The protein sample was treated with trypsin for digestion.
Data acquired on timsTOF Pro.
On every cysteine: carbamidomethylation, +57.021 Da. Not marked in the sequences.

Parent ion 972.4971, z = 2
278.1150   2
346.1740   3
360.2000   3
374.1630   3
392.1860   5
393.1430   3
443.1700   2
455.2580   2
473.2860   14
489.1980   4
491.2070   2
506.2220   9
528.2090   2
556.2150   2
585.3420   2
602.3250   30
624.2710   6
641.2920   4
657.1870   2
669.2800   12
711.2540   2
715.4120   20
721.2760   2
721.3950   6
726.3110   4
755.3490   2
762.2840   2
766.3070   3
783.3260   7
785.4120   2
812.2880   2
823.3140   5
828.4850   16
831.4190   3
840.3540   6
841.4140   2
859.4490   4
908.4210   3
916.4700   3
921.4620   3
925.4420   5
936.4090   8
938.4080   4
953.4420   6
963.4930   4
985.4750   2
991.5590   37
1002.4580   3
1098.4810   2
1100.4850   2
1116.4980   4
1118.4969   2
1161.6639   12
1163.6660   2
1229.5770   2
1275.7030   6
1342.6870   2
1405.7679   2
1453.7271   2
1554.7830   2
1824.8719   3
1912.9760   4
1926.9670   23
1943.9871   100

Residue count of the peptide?
16 residues.

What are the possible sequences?
* LNYDYNGIYLLELNAR (confidence 99%)

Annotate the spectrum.
int NY 278.12, y3 360.20, int NYD 393.14, y4 473.29, b4-NH3 489.20, b4 506.22, y5 602.33, a5 641.29, b5 669.28, y6 715.41, b6-NH3 766.31, b6 783.33, b7-NH3 823.31, y7 828.49, b7 840.35, a8 925.44, b8-NH3 936.41, b8 953.44, parent-H2O²⁺ 963.49, y8 991.56, b9-H2O 1098.48, b9 1116.50, y10 1161.66, b10 1229.58, y11 1275.70, b11 1342.69, b12-H2O 1453.73, parent 1943.99